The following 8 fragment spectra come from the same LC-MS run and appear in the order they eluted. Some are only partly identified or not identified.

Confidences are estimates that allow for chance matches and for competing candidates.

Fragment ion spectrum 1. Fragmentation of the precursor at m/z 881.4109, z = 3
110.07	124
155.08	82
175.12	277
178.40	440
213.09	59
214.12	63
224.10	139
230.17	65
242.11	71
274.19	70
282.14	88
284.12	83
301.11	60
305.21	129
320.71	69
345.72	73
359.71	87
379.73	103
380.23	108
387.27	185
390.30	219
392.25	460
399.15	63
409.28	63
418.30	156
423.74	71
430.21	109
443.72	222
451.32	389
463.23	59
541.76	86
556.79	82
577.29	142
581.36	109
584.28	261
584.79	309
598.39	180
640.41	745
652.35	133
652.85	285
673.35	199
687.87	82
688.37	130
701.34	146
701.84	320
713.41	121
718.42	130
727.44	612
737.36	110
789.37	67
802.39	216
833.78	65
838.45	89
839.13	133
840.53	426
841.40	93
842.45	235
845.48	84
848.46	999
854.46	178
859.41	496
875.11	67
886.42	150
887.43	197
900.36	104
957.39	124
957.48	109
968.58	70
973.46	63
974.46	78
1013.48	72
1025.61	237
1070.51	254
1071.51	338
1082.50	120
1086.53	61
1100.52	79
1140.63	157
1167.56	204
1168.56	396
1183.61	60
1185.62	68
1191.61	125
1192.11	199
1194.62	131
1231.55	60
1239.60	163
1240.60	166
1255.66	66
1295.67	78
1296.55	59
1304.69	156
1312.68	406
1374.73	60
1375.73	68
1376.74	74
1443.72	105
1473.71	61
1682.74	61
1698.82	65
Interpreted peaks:
| m/z | ion |
|---|---|
| 175.12 | y1+ |
| 274.19 | y2+ |
| 387.27 | y3+ |
| 640.41 | y6+ |
| 320.71 | y6++ |
| 727.44 | y7+ |
| 840.53 | y8+ |
| 968.58 | y9+ |
| 1025.61 | y10+ |
| 1140.63 | y11+ |
| 1255.66 | y12+ |
| 1312.68 | y13+ |
| 1443.72 | y14+ |
| 392.25 | b1+ |
| 900.36 | b5+ |
| 957.39 | b6+ |
| 673.35 | b4-H3PO4+ |
| 802.39 | b5-H3PO4+ |
| 859.41 | b6-H3PO4+ |
| 1013.48 | b8-H3PO4+ |
| 1100.52 | b9-H3PO4+ |
| 1231.55 | b10-H3PO4+ |
| 224.10 | int(PGS-H2O) |
| 242.11 | int(PGS) |
| 284.12 | int(EGP) |
| 301.11 | int(DGQ) |
| 399.15 | int(DEGP) |
| 305.21 | cleaved tag |
Proposed peptide: [TMTpro]-SPS[Phospho]DEGPGSMGDDGQLSPGVLVR at M+1 (near certain, 98%)
Chemical formula: C100[13C]7H175N28[15N]2O43PS
Protein: Mitogen-activated protein kinase kinase kinase kinase 1 (MAP4K1, Q92918)
Order not fixed by the main ion series: P2-E5, P7-S9, P18-V20

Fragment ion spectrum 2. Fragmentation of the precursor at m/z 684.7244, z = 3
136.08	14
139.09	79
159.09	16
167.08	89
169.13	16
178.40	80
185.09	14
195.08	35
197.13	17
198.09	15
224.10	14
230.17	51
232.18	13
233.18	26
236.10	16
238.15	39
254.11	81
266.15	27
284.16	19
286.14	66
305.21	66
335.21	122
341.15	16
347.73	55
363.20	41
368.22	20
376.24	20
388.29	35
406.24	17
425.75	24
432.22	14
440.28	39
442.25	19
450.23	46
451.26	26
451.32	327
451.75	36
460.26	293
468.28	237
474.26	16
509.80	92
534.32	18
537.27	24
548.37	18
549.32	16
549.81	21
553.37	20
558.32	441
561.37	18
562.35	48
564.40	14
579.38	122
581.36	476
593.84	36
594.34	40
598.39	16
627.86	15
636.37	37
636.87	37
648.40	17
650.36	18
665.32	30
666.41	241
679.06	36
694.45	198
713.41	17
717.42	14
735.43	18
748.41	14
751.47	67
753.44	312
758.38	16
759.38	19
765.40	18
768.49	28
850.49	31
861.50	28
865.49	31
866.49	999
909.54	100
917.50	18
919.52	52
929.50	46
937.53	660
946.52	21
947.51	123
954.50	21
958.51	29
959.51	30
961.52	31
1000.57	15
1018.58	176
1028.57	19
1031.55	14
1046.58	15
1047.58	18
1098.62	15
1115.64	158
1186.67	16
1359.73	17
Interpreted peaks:
| m/z | ion |
|---|---|
| 451.32 | y1+ |
| 579.38 | y2+ |
| 666.41 | y3+ |
| 753.44 | y4+ |
| 850.49 | y5+ |
| 425.75 | y5++ |
| 919.52 | y6+ |
| 460.26 | y6++ |
| 1018.58 | y7+ |
| 509.80 | y7++ |
| 1115.64 | y8+ |
| 558.32 | y8++ |
| 1186.67 | y9+ |
| 593.84 | y9++ |
| 468.28 | b1+ |
| 581.36 | b2+ |
| 694.45 | b3+ |
| 751.47 | b4+ |
| 866.49 | b5+ |
| 937.53 | b6+ |
| 561.37 | y2-H2O+ |
| 562.35 | y2-NH3+ |
| 648.40 | y3-H2O+ |
| 735.43 | y4-H2O+ |
| 368.22 | y4-H2O++ |
| 451.26 | y6-H2O++ |
| 451.75 | y6-NH3++ |
| 1000.57 | y7-H2O+ |
| 1098.62 | y8-NH3+ |
| 549.32 | y8-H2O++ |
| 549.81 | y8-NH3++ |
| 440.28 | a1+ |
| 553.37 | a2+ |
| 909.54 | a6+ |
| 679.06 | p-NH3+++ |
| 139.09 | int(S[Dehydrated]P-CO) |
| 167.08 | int(S[Dehydrated]P) |
| 169.13 | int(PV-CO) |
| 185.09 | int(PS) |
| 197.13 | int(PV) |
| 236.10 | int(S[Dehydrated]PS-H2O) |
| 254.11 | int(S[Dehydrated]PS) |
| 266.15 | int(PVS[Dehydrated]) |
| 286.14 | int(LGD) |
| 341.15 | int(GDAP) |
| 363.20 | int(PVS[Dehydrated]P) |
| 450.23 | int(PVS[Dehydrated]PS) |
| 537.27 | int(PVS[Dehydrated]PSS) |
| 136.08 | imm(Y) |
| 305.21 | cleaved tag |
| 594.34 | y9++ isotope |
Proposed peptide: [TMTpro]-YLLGDAPVS[Dehydrated]PSSQK[TMTpro] (very likely, 90%)
Chemical formula: C81[13C]14H152N18[15N]4O27
Protein: Telomeric repeat-binding factor 2-interacting protein 1 (TERF2IP, Q9NYB0)
Order not fixed by the main ion series: none

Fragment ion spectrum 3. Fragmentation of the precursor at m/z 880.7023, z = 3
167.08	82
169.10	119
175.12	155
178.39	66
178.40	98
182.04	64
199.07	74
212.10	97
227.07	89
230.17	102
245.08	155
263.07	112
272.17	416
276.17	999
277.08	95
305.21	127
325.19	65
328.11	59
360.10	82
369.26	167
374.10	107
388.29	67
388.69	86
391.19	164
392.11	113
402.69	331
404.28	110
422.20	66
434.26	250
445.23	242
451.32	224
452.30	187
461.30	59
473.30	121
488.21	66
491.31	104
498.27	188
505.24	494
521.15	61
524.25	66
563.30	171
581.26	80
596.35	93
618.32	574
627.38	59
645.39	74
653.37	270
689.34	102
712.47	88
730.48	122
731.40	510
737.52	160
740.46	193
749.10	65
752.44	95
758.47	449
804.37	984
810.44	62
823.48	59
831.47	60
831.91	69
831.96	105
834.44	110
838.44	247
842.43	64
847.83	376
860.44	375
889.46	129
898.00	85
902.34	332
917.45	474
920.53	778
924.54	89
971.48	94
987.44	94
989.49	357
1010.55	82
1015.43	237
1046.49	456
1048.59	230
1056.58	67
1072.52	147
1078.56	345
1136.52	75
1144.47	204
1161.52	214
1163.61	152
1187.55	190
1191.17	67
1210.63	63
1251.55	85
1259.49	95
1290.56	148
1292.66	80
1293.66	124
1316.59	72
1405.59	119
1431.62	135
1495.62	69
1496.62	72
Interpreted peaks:
| m/z | ion |
|---|---|
| 175.12 | y1+ |
| 276.17 | y2+ |
| 391.19 | y3+ |
| 505.24 | y4+ |
| 618.32 | y5+ |
| 731.40 | y6+ |
| 860.44 | y7+ |
| 989.49 | y8+ |
| 1136.52 | y9+ |
| 1251.55 | y10+ |
| 1495.62 | y12+ |
| 434.26 | b1+ |
| 563.30 | b2+ |
| 902.34 | b5+ |
| 1015.43 | b6+ |
| 1144.47 | b7+ |
| 1259.49 | b8+ |
| 488.21 | y4-NH3+ |
| 842.43 | y7-H2O+ |
| 971.48 | y8-H2O+ |
| 1072.52 | y9-CH4SO+ |
| 1187.55 | y10-CH4SO+ |
| 1316.59 | y11-CH4SO+ |
| 1431.62 | y12-CH4SO+ |
| 689.34 | b4-H3PO4+ |
| 804.37 | b5-H3PO4+ |
| 917.45 | b6-H3PO4+ |
| 1046.49 | b7-H3PO4+ |
| 1161.52 | b8-H3PO4+ |
| 1290.56 | b9-H3PO4+ |
| 1405.59 | b10-H3PO4+ |
| 987.44 | a6+ |
| 227.07 | int(ED-H2O) |
| 245.08 | int(ED) |
| 263.07 | int(DM[Oxidation]) |
| 277.08 | int(M[Oxidation]E) |
| 360.10 | int(DED) |
| 374.10 | int(EDM[Oxidation]-H2O) |
| 392.11 | int(EDM[Oxidation]) |
| 521.15 | int(EDM[Oxidation]E) |
| 305.21 | cleaved tag |
| 1496.62 | y12+ isotope |
Proposed peptide: [TMTpro]-EEGS[Phospho]DIEDEDM[Oxidation]EELLNDTR at M+1 (near certain, 99%)
Chemical formula: C96[13C]7H165N24[15N]2O50PS
Protein: ATP-dependent RNA helicase DDX55 (DDX55, Q8NHQ9)
Order not fixed by the main ion series: G3-D5

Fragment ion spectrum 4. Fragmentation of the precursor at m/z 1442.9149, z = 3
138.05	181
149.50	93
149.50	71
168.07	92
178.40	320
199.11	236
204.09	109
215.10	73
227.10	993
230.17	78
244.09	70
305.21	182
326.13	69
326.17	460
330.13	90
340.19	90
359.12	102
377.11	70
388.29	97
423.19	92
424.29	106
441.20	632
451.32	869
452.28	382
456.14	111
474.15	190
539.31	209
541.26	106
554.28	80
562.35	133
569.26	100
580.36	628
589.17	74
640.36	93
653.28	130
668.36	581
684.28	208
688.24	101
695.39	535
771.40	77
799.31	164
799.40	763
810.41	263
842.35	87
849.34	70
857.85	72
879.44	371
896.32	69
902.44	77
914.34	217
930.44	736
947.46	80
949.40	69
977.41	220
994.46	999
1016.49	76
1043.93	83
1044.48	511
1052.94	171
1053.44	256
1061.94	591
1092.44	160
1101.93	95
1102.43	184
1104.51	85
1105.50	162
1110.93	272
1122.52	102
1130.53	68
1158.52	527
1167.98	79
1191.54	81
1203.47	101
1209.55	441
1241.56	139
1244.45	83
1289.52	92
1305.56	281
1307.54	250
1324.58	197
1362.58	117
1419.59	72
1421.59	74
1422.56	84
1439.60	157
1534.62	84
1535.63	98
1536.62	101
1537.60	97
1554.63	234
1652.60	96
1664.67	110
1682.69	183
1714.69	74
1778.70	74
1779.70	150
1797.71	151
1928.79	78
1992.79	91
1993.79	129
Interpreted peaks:
| m/z | ion |
|---|---|
| 451.32 | y1+ |
| 580.36 | y2+ |
| 695.39 | y3+ |
| 810.41 | y4+ |
| 977.41 | y5+ |
| 1092.44 | y6+ |
| 1307.54 | y8+ |
| 1422.56 | y9+ |
| 1537.60 | y10+ |
| 1652.60 | y11+ |
| 1110.93 | y17++ |
| 452.28 | b1+ |
| 539.31 | b2+ |
| 668.36 | b3+ |
| 799.40 | b4+ |
| 930.44 | b5+ |
| 1044.48 | b6+ |
| 1158.52 | b7+ |
| 1305.56 | b8+ |
| 1362.58 | b9+ |
| 1419.59 | b10+ |
| 1534.62 | b11+ |
| 1778.70 | b13+ |
| 1992.79 | b15+ |
| 562.35 | y2-H2O+ |
| 879.44 | y5-H3PO4+ |
| 994.46 | y6-H3PO4+ |
| 1122.52 | y7-H3PO4+ |
| 1203.47 | y7-NH3+ |
| 1209.55 | y8-H3PO4+ |
| 1289.52 | y8-H2O+ |
| 1324.58 | y9-H3PO4+ |
| 1439.60 | y10-H3PO4+ |
| 1554.63 | y11-H3PO4+ |
| 1682.69 | y13-H3PO4+ |
| 1797.71 | y14-H3PO4+ |
| 1061.94 | y17-H3PO4++ |
| 1101.93 | y17-H2O++ |
| 1102.43 | y17-NH3++ |
| 1535.63 | y26-H3PO4++ |
| 1241.56 | b8-CH4SO+ |
| 1714.69 | b13-CH4SO+ |
| 1928.79 | b15-CH4SO+ |
| 424.29 | a1+ |
| 640.36 | a3+ |
| 771.40 | a4+ |
| 902.44 | a5+ |
| 1016.49 | a6+ |
| 1130.53 | a7+ |
| 199.11 | int(PE-CO) |
| 215.10 | int(DV) |
| 227.10 | int(PE) |
| 244.09 | int(QD) |
| 326.17 | int(DLP) |
| 330.13 | int(DVD) |
| 340.19 | int(LPE) |
| 359.12 | int(GGDE) |
| 377.11 | int(M[Oxidation]GGD) |
| 441.20 | int(PEVD) |
| 569.26 | int(PEVDGA) |
| 305.21 | cleaved tag |
| 1779.70 | b13+ isotope |
| 1993.79 | b15+ isotope |
Proposed peptide: [TMTpro]-FSEMMNNM[Oxidation]GGDEDVDLPEVDGADDDSQDS[Phospho]DDEK[TMTpro] at M+1 (near certain, 99%)
Chemical formula: C158[13C]14H264N39[15N]4O78PS3
Protein: Prostaglandin E synthase 3 (PTGES3, Q15185)
Order not fixed by the main ion series: E12-D13, V14-D15, P17-A22, S26-Q27

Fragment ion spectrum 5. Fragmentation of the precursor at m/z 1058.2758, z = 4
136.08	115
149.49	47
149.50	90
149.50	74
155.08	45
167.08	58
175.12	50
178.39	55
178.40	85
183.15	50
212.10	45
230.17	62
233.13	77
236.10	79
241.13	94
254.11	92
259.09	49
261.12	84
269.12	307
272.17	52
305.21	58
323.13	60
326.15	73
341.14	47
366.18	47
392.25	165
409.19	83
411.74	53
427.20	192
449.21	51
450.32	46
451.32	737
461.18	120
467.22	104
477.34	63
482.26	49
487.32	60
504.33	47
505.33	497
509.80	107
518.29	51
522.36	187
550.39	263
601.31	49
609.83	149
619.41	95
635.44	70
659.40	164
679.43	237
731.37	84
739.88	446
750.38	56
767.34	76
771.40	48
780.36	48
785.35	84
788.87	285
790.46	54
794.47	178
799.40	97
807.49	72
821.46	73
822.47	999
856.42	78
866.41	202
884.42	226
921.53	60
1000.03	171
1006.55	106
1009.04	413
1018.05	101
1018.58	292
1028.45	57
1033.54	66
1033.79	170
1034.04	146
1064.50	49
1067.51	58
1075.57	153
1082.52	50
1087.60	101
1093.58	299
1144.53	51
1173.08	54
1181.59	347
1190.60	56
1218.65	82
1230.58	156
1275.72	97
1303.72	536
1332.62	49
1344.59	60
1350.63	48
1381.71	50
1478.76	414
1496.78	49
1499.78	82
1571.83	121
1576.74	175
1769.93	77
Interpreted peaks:
| m/z | ion |
|---|---|
| 451.32 | y1+ |
| 550.39 | y2+ |
| 679.43 | y3+ |
| 807.49 | y4+ |
| 921.53 | y5+ |
| 1018.58 | y6+ |
| 509.80 | y6++ |
| 1576.74 | y10+ |
| 788.87 | y10++ |
| 1230.58 | y19++ |
| 392.25 | b1+ |
| 505.33 | b2+ |
| 659.40 | b4+ |
| 822.47 | b5+ |
| 1006.55 | b7+ |
| 1093.58 | b8+ |
| 1303.72 | b10+ |
| 1571.83 | b13+ |
| 1769.93 | b15+ |
| 790.46 | y4-NH3+ |
| 1087.60 | y7-H3PO4+ |
| 1218.65 | y8-H3PO4+ |
| 609.83 | y8-H3PO4++ |
| 1381.71 | y9-H3PO4+ |
| 1478.76 | y10-H3PO4+ |
| 739.88 | y10-H3PO4++ |
| 780.36 | y10-NH3++ |
| 1181.59 | y19-H3PO4++ |
| 487.32 | b2-H2O+ |
| 1075.57 | b8-H2O+ |
| 477.34 | a2+ |
| 794.47 | a5+ |
| 1275.72 | a10+ |
| 155.08 | int(PG) |
| 212.10 | int(NP) |
| 233.13 | int(YP-CO) |
| 261.12 | int(YP) |
| 269.12 | int(PGN) |
| 326.15 | int(PPM) |
| 366.18 | int(PGNP) |
| 427.20 | int(TPPM) |
| 467.22 | int(PGNPT) |
| 482.26 | int(PSSPL) |
| 136.08 | imm(Y) |
| 305.21 | cleaved tag |
Proposed peptide: [TMTpro]-SIPGYPSSPLPGNPTPPMTPSSSVPYMS[Phospho]PNQEVK[TMTpro] at M+1 (near certain, 99%)
Chemical formula: C173[13C]14H293N40[15N]4O60PS2
Protein: Zinc finger MIZ domain-containing protein 2 (ZMIZ2, Q8NF64)
Order not fixed by the main ion series: P3-G4, P6-S7, P9-L10, P11-N13, P14-T15, P16-V24, P25-S28

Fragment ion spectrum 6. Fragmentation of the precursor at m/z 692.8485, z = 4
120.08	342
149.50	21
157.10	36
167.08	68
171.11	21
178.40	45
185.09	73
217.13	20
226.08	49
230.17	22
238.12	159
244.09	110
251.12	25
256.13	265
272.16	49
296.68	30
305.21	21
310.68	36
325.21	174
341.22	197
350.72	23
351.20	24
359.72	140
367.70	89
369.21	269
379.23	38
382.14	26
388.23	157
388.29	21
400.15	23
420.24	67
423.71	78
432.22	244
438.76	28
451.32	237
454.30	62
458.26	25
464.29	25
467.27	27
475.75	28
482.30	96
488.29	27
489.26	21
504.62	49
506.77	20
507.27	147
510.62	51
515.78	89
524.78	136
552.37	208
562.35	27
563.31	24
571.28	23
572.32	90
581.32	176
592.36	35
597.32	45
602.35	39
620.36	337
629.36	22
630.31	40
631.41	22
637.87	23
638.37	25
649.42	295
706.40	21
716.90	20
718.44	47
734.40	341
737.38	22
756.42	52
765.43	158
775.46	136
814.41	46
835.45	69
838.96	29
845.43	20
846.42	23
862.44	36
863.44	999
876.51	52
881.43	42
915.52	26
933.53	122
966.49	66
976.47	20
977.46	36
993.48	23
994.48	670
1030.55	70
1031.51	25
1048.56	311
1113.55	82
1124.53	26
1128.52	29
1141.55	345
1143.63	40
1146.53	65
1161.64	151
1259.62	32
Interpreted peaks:
| m/z | ion |
|---|---|
| 451.32 | y1+ |
| 552.37 | y2+ |
| 649.42 | y3+ |
| 325.21 | y3++ |
| 1031.51 | y7+ |
| 1146.53 | y8+ |
| 1259.62 | y9+ |
| 630.31 | y9++ |
| 814.41 | y13++ |
| 420.24 | b1+ |
| 507.27 | b2+ |
| 620.36 | b3+ |
| 734.40 | b4+ |
| 863.44 | b5+ |
| 994.48 | b6+ |
| 1141.55 | b7+ |
| 631.41 | y3-H2O+ |
| 718.44 | y4-H3PO4+ |
| 359.72 | y4-H3PO4++ |
| 775.46 | y5-H3PO4+ |
| 388.23 | y5-H3PO4++ |
| 876.51 | y6-H3PO4+ |
| 438.76 | y6-H3PO4++ |
| 933.53 | y7-H3PO4+ |
| 467.27 | y7-H3PO4++ |
| 1048.56 | y8-H3PO4+ |
| 1128.52 | y8-H2O+ |
| 524.78 | y8-H3PO4++ |
| 1161.64 | y9-H3PO4+ |
| 581.32 | y9-H3PO4++ |
| 637.87 | y10-H3PO4++ |
| 716.90 | y12-H3PO4++ |
| 765.43 | y13-H3PO4++ |
| 838.96 | y14-H3PO4++ |
| 489.26 | b2-H2O+ |
| 602.35 | b3-H2O+ |
| 845.43 | b5-H2O+ |
| 846.42 | b5-NH3+ |
| 976.47 | b6-H2O+ |
| 977.46 | b6-NH3+ |
| 1124.53 | b7-NH3+ |
| 592.36 | a3+ |
| 706.40 | a4+ |
| 835.45 | a5+ |
| 966.49 | a6+ |
| 1113.55 | a7+ |
| 157.10 | int(PS-CO) |
| 167.08 | int(PS-H2O) |
| 185.09 | int(PS) |
| 226.08 | int(NE-H2O) |
| 238.12 | int(PSA-H2O) |
| 244.09 | int(NE) |
| 256.13 | int(PSA) |
| 272.16 | int(SAI) |
| 369.21 | int(PSAI) |
| 482.30 | int(PSAIL) |
| 597.32 | int(PSAILN[Deamidated]) |
| 120.08 | imm(F) |
| 305.21 | cleaved tag |
| 638.37 | y10-H3PO4++ isotope |
Proposed peptide: [TMTpro]-DSLNEMFPSAILN[Deamidated]GTGS[Phospho]PTK[TMTpro] (very likely, 90%)
Chemical formula: C105[13C]14H193N24[15N]4O42PS
Protein: MAP7 domain-containing protein 3 (MAP7D3, Q8IWC1)
Order not fixed by the main ion series: P8-I11, G14-S17

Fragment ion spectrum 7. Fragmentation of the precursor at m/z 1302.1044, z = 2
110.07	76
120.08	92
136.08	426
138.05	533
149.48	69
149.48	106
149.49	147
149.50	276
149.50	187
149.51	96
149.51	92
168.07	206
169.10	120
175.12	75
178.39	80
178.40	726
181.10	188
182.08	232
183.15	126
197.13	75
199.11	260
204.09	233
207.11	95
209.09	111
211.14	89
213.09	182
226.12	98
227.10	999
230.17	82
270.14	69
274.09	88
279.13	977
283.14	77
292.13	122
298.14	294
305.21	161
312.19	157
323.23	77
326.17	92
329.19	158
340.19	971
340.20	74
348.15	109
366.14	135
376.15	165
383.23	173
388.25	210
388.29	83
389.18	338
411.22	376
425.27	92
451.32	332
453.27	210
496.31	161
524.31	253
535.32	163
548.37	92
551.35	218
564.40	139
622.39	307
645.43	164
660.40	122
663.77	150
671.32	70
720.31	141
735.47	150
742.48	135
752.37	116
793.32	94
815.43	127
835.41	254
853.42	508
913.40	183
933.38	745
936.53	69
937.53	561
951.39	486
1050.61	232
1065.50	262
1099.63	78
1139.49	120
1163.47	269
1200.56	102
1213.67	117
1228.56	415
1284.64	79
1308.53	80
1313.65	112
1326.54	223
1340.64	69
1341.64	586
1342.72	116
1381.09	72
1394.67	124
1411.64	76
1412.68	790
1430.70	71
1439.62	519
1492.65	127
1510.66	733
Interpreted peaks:
| m/z | ion |
|---|---|
| 182.08 | y1+ |
| 279.13 | y2+ |
| 793.32 | b3+ |
| 951.39 | b5+ |
| 1163.47 | b7+ |
| 1326.54 | b8+ |
| 1439.62 | b9+ |
| 1510.66 | b10+ |
| 389.18 | y3-H2O+ |
| 535.32 | b2-H3PO4+ |
| 752.37 | b4-H3PO4+ |
| 853.42 | b5-H3PO4+ |
| 933.38 | b5-H2O+ |
| 1065.50 | b7-H3PO4+ |
| 1228.56 | b8-H3PO4+ |
| 1308.53 | b8-H2O+ |
| 1341.64 | b9-H3PO4+ |
| 1412.68 | b10-H3PO4+ |
| 1492.65 | b10-H2O+ |
| 298.14 | int(APE) |
| 340.19 | int(PEI) |
| 376.15 | int(PDY) |
| 411.22 | int(IAPE) |
| 453.27 | int(PEII) |
| 524.31 | int(PEIIA) |
| 120.08 | imm(F) |
| 136.08 | imm(Y) |
| 305.21 | cleaved tag |
Proposed peptide: [TMTpro]-T[Phospho]FC[Carbamidomethyl]GTPDYIAPEIIAYQPY (near certain, 98%)
Chemical formula: C112[13C]7H173N22[15N]2O37PS
Order not fixed by the main ion series: T1-C3, G4-T5, P6-D7, P11-Q17

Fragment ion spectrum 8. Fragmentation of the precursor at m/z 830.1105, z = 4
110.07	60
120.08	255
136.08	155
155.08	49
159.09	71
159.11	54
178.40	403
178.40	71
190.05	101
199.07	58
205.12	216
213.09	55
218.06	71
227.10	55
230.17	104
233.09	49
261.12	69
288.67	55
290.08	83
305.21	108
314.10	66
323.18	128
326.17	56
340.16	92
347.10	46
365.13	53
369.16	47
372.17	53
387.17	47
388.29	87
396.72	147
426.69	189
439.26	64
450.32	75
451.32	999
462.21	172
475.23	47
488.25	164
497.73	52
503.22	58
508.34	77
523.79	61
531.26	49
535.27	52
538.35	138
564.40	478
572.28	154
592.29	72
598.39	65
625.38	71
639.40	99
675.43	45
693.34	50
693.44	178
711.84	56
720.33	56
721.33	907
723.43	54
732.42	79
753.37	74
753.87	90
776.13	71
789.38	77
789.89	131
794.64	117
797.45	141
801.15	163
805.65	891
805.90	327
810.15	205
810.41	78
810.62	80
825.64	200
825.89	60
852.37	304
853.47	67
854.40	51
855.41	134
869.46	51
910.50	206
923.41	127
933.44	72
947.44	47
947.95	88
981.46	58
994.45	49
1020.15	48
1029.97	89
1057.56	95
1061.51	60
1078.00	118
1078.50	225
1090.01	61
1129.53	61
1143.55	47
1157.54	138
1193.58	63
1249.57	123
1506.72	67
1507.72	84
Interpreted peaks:
| m/z | ion |
|---|---|
| 205.12 | y2+ |
| 535.27 | b2+ |
| 592.29 | b3+ |
| 721.33 | b4+ |
| 852.37 | b5+ |
| 923.41 | b6+ |
| 994.45 | b7+ |
| 981.46 | b16++ |
| 1249.57 | y24-H3PO4++ |
| 693.34 | a4+ |
| 110.07 | imm(H) |
| 120.08 | imm(F) |
| 136.08 | imm(Y) |
| 305.21 | cleaved tag |
Proposed peptide: [TMTpro]-DDGEMAAAGTFLHPFPSESYS[Phospho]PGMTMSV at M+1 (toss-up, 50%) / [TMTpro]-DDGEMAAAGTFLHPFPS[Phospho]ESYSPGMTMSV at M+1 (long shot, 10%) / [TMTpro]-DDGEMAAAGTFLHPFPSES[Phospho]YSPGMTMSV at M+1 (long shot, 10%) / [TMTpro]-DDGEMAAAGTFLHPFPSESY[Phospho]SPGMTMSV at M+1 (long shot, 5%)
The peaks do not settle the modification site.

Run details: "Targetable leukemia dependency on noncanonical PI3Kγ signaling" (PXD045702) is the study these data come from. Sample source (organism): Homo sapiens. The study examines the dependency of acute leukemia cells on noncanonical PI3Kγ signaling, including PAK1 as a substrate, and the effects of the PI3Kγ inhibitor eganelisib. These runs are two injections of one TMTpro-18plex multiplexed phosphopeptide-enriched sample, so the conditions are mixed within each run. Experimental condition: extract: phosphopeptide enrichment (Fe-NTA). Digestion protease: trypsin. The spectra come from Orbitrap Fusion Lumos, and fragmentation was by HCD.